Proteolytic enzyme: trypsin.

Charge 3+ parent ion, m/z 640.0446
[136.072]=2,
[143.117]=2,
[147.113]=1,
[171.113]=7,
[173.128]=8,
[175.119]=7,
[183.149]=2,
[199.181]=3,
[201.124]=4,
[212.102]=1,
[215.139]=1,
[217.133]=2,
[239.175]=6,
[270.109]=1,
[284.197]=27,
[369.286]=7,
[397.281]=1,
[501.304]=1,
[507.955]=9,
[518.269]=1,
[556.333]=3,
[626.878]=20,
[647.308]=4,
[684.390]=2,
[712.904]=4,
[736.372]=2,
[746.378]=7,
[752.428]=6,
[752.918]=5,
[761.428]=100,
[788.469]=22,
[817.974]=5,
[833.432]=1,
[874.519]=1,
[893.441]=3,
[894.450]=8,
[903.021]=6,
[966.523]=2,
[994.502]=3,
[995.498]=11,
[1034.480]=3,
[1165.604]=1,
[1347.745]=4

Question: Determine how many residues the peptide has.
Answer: Number of residues: 19.

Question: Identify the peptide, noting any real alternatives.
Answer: IGLIPGDGIGKEVIPAGRR
Estimated confidence: confident, 99%

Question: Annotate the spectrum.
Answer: 143.117 = a2 | 171.113 = b2 | 175.119 = y1 | 270.109 = internal PGD | 284.197 = b3 | 369.286 = a4 | 397.281 = b4 | 556.333 = y5 | 626.878 = y12^2+ | 684.390 = y13^2+ | 712.904 = y14^2+ | 752.428 = y15-18^2+ | 752.918 = y15-17^2+ | 761.428 = y15^2+ | 817.974 = y16^2+ | 874.519 = y17^2+ | 903.021 = y18^2+